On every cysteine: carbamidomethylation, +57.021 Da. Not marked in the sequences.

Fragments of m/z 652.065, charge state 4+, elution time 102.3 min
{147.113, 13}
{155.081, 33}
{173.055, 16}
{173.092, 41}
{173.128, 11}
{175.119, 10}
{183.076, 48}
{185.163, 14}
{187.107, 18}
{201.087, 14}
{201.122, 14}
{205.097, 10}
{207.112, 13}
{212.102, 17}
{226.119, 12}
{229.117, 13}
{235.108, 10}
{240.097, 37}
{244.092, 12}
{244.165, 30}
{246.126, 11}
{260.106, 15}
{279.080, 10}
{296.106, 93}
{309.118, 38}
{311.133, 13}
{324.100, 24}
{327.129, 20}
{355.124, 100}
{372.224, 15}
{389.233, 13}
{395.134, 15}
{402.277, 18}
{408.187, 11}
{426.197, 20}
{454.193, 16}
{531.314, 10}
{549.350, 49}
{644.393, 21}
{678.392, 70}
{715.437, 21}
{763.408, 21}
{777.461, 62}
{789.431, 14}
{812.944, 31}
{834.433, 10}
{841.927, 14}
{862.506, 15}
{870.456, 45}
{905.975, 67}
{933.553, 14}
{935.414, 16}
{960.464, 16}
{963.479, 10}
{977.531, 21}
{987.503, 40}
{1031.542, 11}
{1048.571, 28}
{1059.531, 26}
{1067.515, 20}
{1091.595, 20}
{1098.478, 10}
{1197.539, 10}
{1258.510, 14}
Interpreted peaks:
- b4-H2O, 355.124
- int(CY-CO), 296.106
- y5, 678.392
- y16++, 905.975
- y6, 777.461
- y4, 549.350
- b2-H2O, 183.076
- y15++, 870.456
- a2, 173.092
- y17++, 987.503
- b3-H2O, 240.097
- y14++, 812.944
- int(CY), 324.100
- y13++, 763.408
- y18++, 1067.515
- y3, 402.277
- int(GD), 173.055
- b5-H2O, 454.193
- int(CYA), 395.134
- int(VC), 260.106
- y8, 933.553
- int(VE-CO), 201.122
- b2, 201.087
- int(YA-CO), 207.112
- y1, 147.113
- int(VE), 229.117
- y6++, 389.233
- int(AGD), 244.092
- int(YA), 235.108
Shortlist:
  EAGDVCYADVYRDGTGVVEFVRK (0.99)
Mods: only the fixed ones
Formula: C113H173N31O38S
Theoretical neutral mass: 2604.2279 Da
Intensity explained: 62%
Taxon: Homo sapiens
Neutral mass: 2604.231 Da
Order taken from the database: E1-A2, G3-V5, Y11-T15, G16-V17, V21-R22

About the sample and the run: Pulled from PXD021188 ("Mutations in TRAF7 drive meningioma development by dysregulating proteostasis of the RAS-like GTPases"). Biological source: Homo sapiens. Conditions of this sample: material: primary meningeal cells; extract: tryptic digest, total proteome. Protein digestion was performed with trypsin. Acquisition was done on Q Exactive HF.